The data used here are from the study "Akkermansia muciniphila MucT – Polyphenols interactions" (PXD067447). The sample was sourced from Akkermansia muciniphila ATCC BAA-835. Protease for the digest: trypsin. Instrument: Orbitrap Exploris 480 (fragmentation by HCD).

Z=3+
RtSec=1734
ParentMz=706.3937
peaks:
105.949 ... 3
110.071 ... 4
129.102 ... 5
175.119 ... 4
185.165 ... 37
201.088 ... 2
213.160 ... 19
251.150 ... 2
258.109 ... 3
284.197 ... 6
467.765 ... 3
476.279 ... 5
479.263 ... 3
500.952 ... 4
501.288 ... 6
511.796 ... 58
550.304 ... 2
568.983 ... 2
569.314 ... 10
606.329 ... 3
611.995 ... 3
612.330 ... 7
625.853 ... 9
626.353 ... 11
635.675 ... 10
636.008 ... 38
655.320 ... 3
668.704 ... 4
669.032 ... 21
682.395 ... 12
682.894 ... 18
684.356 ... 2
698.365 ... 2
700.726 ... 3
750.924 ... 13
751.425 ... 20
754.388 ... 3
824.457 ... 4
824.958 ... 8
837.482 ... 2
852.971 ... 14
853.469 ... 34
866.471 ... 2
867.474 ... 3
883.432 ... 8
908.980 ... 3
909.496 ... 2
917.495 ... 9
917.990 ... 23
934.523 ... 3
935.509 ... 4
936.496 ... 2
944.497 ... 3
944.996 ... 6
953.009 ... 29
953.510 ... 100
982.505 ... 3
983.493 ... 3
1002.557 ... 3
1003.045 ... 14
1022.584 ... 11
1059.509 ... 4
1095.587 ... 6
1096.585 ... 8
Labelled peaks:
* 175.119 = y1
* 476.279 = y8++
* 1022.584 = y9
* 511.796 = y9++
* 569.314 = y10++
* 625.853 = y11++
* 682.395 = y12++
* 750.924 = y13++
* 824.457 = y14++
* 852.971 = y15++
* 917.495 = y16++
* 611.995 = y16+++
* 953.009 = y17++
* 635.675 = y17+++
* 213.160 = b2
* 284.197 = b3
* 754.388 = b7
* 867.474 = b8
* 1095.587 = b10
* 934.523 = y8-NH3
* 467.765 = y8-NH3++
* 908.980 = y16-NH3++
* 944.497 = y17-NH3++
* 185.165 = a2
* 700.726 = precursor-NH3+++
* 201.088 = int(AE)
* 251.150 = int(HL)
* 258.109 = int(AEG)
* 479.263 = int(HLLD)
* 110.071 = imm(H)
* 626.353 = y11++ M+1
* 682.894 = y12++ M+1
* 751.425 = y13++ M+1
* 944.996 = y17-NH3++ M+1
* 1096.585 = b10 M+1
Best match: IVAEGFHLLDAPPQRLNAR
Estimated probability: 99%
Alternatives: n/a
Chemical formula: C95H153N29O26; Theoretical neutral mass: 2116.1542 Da; Matched intensity: 53%; Taxon: Akkermansia muciniphila; Precursor neutral mass: 2116.159 Da; Residues the ladder does not order: I1-V2, P12-A18